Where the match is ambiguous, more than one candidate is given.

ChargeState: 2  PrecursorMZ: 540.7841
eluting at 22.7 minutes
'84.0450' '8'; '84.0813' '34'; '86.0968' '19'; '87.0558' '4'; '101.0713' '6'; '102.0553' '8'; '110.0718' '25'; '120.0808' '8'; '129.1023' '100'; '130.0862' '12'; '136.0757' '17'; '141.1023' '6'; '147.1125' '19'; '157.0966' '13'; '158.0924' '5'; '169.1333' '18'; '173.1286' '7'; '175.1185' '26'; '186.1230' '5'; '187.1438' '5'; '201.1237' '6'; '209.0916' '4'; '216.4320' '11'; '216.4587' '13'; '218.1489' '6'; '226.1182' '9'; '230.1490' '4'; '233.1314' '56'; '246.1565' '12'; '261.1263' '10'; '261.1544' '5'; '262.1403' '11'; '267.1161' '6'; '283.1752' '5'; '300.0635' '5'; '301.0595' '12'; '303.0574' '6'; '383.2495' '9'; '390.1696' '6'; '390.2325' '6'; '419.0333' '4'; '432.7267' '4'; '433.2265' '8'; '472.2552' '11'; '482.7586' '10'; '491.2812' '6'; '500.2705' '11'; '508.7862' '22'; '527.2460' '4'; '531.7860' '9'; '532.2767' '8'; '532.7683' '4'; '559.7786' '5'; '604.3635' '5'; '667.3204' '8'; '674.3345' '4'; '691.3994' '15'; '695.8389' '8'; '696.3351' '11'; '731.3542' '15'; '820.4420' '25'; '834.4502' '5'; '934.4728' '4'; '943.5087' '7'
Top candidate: M(+15.99)IESLTKDK - firm, 99%
Molecular formula: C45H81N11O17S
Monoisotopic mass: 1079.5533 Da
Matched intensity: 49%
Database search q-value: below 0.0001
Protein match: RuvB-like 2 (Ruvbl2, Q9WTM5)
Species: Mus musculus
Order not shown by the fragments: M1-I2
Fragment assignments:
147.1125,y1
262.1403,y2
390.2325,y3
491.2812,y4
604.3635,y5
691.3994,y6
820.4420,y7
261.1263,b2
390.1696,b3
129.1023,y1-H2O
130.0862,y1-NH3
233.1314,a2
508.7862,prec-CH4SO^2
532.2767,prec-NH3^2
84.0450,imm. E-H2O
84.0813,imm. K-NH3
86.0968,imm. L/I
102.0553,imm. E

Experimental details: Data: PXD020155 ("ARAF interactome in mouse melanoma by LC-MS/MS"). The analysed material came from Mus musculus. Experimental condition: strain: NRAS-mutated mouse melanoma cells; material: cultured melanoma cells; medium: HAM F-12 with 10% fetal bovine serum; extract: anti-ARAF immunoprecipitation, on-bead tryptic digest. The proteins underwent trypsin digestion. Mass spectrometer: Q Exactive HF-X. Fragmentation method: HCD.